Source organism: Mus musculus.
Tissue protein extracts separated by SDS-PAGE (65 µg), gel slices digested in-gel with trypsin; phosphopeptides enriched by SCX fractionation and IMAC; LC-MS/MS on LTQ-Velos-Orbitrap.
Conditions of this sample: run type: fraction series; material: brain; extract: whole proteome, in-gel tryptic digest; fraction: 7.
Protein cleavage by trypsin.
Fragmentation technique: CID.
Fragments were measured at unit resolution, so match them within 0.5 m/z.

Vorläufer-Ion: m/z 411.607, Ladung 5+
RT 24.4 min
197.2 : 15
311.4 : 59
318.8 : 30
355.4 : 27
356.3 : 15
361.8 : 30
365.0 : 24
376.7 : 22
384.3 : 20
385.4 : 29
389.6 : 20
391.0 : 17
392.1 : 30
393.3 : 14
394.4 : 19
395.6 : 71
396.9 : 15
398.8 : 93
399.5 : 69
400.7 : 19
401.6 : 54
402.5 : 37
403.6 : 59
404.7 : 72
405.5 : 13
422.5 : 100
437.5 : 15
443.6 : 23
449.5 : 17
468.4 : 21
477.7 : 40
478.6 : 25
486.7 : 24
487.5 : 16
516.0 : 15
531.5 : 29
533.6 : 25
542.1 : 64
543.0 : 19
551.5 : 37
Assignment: KEPKPEPM(+15.99)EEDLPENKK
Match probability: 80%
Also possible: something unlisted (20%)
Precursor neutral mass: 2052.999 Da
Annotated peaks: 486.7: y8++ | 551.5: y9++ | 542.1: b9++ | 404.7: b10+++ | 355.4: b6++ or b3+